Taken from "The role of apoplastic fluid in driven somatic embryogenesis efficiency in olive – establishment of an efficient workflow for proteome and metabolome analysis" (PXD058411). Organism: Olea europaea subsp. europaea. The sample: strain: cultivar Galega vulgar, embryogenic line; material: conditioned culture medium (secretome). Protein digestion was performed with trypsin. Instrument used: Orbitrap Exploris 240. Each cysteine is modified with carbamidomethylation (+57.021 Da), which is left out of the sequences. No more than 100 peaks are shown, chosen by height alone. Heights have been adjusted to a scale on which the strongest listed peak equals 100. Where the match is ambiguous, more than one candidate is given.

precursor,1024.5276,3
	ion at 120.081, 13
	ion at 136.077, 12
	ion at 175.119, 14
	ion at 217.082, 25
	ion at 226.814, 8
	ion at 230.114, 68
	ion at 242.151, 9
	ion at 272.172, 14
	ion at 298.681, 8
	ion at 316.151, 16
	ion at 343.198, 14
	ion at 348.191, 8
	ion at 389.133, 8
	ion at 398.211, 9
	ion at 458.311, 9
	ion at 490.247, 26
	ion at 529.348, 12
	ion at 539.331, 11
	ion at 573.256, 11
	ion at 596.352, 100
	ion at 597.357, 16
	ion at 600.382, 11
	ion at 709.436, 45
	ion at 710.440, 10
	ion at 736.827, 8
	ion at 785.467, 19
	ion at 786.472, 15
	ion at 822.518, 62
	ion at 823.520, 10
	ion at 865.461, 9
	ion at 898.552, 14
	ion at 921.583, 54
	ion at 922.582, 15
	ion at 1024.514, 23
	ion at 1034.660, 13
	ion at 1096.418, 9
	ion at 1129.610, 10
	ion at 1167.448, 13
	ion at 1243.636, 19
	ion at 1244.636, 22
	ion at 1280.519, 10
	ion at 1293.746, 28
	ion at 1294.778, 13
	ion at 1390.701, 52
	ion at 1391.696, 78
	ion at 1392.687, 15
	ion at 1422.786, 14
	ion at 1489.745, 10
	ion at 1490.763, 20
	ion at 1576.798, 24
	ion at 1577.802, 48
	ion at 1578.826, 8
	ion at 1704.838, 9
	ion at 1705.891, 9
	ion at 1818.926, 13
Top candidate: SEVAGFM(+15.99)GEDQLGQALEGSDIVIIPAGVPR
How sure: fairly confident
PTMs: oxidation on M7 | Chemical formula: C133H215N35O46S | Monoisotopic mass: 3070.5281 Da | Precursor error: +10.7 ppm | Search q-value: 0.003 | Source protein: Malate dehydrogenase (OLEA9_A015830, A0A8S0USN8) | Location: 87-116
Peak identities: 175.119 is y(1), 272.172 is y(2), 596.352 is y(6), 298.681 is y(6)²⁺, 709.436 is y(7), 822.518 is y(8), 921.583 is y(9), 1034.660 is y(10), 1293.746 is y(13), 1422.786 is y(14), 217.082 is b(2), 316.151 is b(3), 1167.448 is b(11), 1024.514 is parent³⁺, 242.151 is int. QL, 389.133 is int. EGSD, 120.081 is imm F, 597.357 is y(6) M+1, 710.440 is y(7) M+1, 823.520 is y(8) M+1, 922.582 is y(9) M+1